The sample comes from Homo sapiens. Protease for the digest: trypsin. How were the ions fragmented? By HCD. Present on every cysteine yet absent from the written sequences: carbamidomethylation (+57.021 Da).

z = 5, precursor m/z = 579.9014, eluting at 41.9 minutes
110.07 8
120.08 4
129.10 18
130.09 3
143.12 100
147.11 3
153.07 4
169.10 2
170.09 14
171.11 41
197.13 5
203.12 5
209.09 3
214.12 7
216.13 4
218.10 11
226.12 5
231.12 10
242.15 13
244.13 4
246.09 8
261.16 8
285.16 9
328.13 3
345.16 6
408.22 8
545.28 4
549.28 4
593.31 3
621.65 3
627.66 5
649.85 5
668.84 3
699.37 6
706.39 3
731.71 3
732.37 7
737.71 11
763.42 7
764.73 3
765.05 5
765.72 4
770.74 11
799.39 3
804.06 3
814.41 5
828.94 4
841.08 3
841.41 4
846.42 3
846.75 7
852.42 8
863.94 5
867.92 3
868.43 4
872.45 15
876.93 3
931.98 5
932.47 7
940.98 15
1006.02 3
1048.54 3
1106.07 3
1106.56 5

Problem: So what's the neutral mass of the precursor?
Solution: Multiplying (m/z − 1.00728) by 5 gives a neutral mass of 2894.471 Da.

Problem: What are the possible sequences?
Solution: GLAVNMVDSKHSMNILNRIQEHFNK
Probability: 99%
Other contenders: nothing close

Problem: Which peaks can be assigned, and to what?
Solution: 147.11 y1, 261.16 y2, 408.22 y3, 545.28 y4, 593.31 y9++, 649.85 y10++, 706.39 y11++, 763.42 y12++, 828.94 y13++, 872.45 y14++, 940.98 y15++, 627.66 y15+++, 1048.54 y17++, 699.37 y17+++, 737.71 y18+++, 770.74 y19+++, 814.41 y20+++, 852.42 y21+++, 171.11 b2, 242.15 b3, 799.39 b15++, 129.10 y1-H2O, 130.09 y1-NH3, 244.13 y2-NH3, 863.94 y14-NH3++, 931.98 y15-H2O++, 932.47 y15-NH3++, 143.12 a2, 214.12 internal VN, 216.13 internal SK, 218.10 internal NM-CO, 246.09 internal NM, 285.16 internal AVN, 345.16 internal VNM, 110.07 Imm-H, 120.08 Imm-F

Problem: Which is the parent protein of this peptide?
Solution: ATP-dependent RNA helicase DDX19A (DDX19A, Q9NUU7), residues 436 to 460 (shared; other genes: 1).

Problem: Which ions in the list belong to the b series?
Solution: b2, b3 and b15.

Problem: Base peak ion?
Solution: The annotation at m/z 143.12 is a2, which stands for the first 2 residues (GL), charge 1+, minus CO.

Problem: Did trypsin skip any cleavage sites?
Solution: Uncut after K10 and R18; total 2.